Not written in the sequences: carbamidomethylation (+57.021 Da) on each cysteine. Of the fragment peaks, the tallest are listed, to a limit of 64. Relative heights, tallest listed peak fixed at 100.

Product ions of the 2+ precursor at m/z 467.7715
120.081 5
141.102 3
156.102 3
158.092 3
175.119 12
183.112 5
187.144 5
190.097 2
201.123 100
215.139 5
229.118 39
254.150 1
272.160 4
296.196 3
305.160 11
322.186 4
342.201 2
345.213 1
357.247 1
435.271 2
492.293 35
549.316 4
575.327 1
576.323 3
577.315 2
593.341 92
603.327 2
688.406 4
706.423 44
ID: DLITGIFR - secure, 99%
Mass error: +0.1 ppm; Share of listed intensity explained: 93%; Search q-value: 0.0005; Precursor neutral mass: 933.528 Da
Ions assigned:
mz,ion
120.081,immonium F
158.092,y1-NH3
175.119,y1
187.144,internal-IT-CO
201.123,a2
215.139,internal-IT
229.118,b2
254.150,internal-ITG-H2O
272.160,internal-ITG
305.160,y2-NH3
322.186,y2
342.201,b3
435.271,y3
492.293,y4
575.327,y5-H2O
593.341,y5
688.406,y6-H2O
706.423,y6

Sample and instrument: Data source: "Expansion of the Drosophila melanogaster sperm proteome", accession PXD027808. This one is from Drosophila melanogaster. Sperm in LDS buffer with reducing agent, 1D SDS-PAGE, in-gel trypsin digestion; nano C18 EASY-spray column, 120 min acetonitrile gradient; Q Exactive, data-dependent Top 20 MS/MS. Experimental condition: strain: w1118; material: sperm from seminal vesicles; time: 7 days old; medium: cornmeal medium. Protein digestion was performed with trypsin. The instrument used was Q Exactive.